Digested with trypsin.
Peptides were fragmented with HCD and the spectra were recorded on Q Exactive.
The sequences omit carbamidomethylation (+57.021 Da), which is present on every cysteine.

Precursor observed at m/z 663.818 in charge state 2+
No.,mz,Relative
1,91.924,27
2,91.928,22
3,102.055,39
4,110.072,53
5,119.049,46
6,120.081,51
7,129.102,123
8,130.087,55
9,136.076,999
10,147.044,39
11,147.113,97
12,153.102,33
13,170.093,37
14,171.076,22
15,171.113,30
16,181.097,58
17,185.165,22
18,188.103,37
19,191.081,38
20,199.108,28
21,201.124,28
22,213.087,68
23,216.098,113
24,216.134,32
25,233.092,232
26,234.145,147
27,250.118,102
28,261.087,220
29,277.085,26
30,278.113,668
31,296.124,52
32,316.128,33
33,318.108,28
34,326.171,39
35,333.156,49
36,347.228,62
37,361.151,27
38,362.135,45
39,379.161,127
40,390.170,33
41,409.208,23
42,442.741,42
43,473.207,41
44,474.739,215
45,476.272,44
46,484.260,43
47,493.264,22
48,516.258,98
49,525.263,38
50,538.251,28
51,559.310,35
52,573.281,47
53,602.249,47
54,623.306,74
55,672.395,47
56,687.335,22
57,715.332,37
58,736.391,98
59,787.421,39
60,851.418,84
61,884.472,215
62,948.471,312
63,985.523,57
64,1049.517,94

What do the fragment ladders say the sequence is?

Precursor (2+) at m/z 663.818: neutral mass 1325.621 Da.

y ladder (C-terminus first), start = water + proton (19.018):
y1 147.113: +128.095 = K
y2 234.145: +87.032 = S
y3 347.228: +113.083 = L/I
y4 476.272: +129.044 = E
y5 623.306: +147.034 = M(+15.99)
y6 736.391: +113.085 = L/I
y7 851.418: +115.027 = D
y8 948.471: +97.053 = P
y9 1049.517: +101.046 = T
Interval from the last y ion to the full peptide (MH+): 277.11 = maybe N + Y; order not shown

Reading the b ions from the N-terminus, with a proton (1.007) as the start:
b2 278.113: +277.106 = maybe N + Y; order not shown
b3 379.161: +101.048 = T

Together the steps give {277.106}TPDLM(ox)ELSK, with each open stretch written as its mass. L = Leu or Ile.

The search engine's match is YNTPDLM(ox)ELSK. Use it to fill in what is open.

Gap 277.106 -> YN (277.106)
Total: 1325.617 Da calculated, 1325.621 Da from the precursor.

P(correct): 0.99
Peak labels: y1 = 147.113, y2 = 234.145, y3 = 347.228, y4 = 476.272, y5 = 623.306, y6 = 736.391, y7 = 851.418, y8 = 948.471, y8 2+ = 474.739, y9 = 1049.517, y9 2+ = 525.263, b2 = 278.113, b3 = 379.161, y1-H2O = 129.102, y1-NH3 = 130.087, y2-H2O = 216.134, y5-CH4SO = 559.310, y6-CH4SO = 672.395, y7-CH4SO = 787.421, y8-CH4SO = 884.472, y8-CH4SO 2+ = 442.741, y9-CH4SO = 985.523, y9-CH4SO 2+ = 493.264, y9-H2O 2+ = 516.258, y10-H2O 2+ = 573.281, b2-NH3 = 261.087, b3-H2O = 361.151, b3-NH3 = 362.135, a2 = 250.118, TP-CO internal = 171.113, TP-H2O internal = 181.097, NT-CO internal = 188.103, TP internal = 199.108, LS internal = 201.124, PD internal = 213.087, NT internal = 216.098, M(ox)E internal = 277.085, PDL internal = 326.171, LM(ox)E internal = 390.170, PDLM(ox) internal = 473.207, PDLM(ox)E internal = 602.249, PDLM(ox)EL internal = 715.332, immonium E = 102.055, immonium Y = 136.076